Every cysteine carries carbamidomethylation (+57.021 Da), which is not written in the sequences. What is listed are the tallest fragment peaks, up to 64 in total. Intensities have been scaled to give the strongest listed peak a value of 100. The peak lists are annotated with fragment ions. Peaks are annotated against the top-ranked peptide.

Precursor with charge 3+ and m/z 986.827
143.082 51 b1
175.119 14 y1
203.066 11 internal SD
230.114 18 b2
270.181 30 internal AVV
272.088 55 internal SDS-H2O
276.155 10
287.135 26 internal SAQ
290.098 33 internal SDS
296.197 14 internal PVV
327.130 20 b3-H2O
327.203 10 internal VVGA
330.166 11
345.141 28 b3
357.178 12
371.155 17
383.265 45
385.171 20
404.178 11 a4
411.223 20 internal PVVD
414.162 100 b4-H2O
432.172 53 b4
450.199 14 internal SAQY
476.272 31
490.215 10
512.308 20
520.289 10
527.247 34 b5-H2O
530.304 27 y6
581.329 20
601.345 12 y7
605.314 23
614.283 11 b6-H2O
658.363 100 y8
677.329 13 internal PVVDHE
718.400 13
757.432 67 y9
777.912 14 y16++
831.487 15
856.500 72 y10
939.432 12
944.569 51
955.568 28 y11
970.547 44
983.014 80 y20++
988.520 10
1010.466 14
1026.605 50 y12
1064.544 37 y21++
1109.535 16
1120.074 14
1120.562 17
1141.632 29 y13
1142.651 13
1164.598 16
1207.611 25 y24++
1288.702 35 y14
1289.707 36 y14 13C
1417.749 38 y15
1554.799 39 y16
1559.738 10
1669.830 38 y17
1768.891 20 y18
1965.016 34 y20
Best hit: [Carbamyl]-VSDSISAQYPVVDHEFDAVVVGAGGAGLR
Confidence: 99%
Bond coverage: 21 of 28 | Protein: Succinate dehydrogenase [ubiquinone] flavoprotein subunit, mitochondrial (SDHA, P31040) | Residues: 47-75 | Taxon: Homo sapiens | Precursor neutral mass: 2957.459 Da | Order taken from the database: S6-Q8, P10-V11, G24-L28

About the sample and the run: Organism: Homo sapiens. Sample details: clinical group: histologically normal; time: adult; material: monocytes; extract: basic reversed-phase peptide fractionation; method: basic reversed-phase fractionation, LTQ Orbitrap Elite; fraction: 13. The sample was digested using trypsin. How were the ions fragmented? By HCD.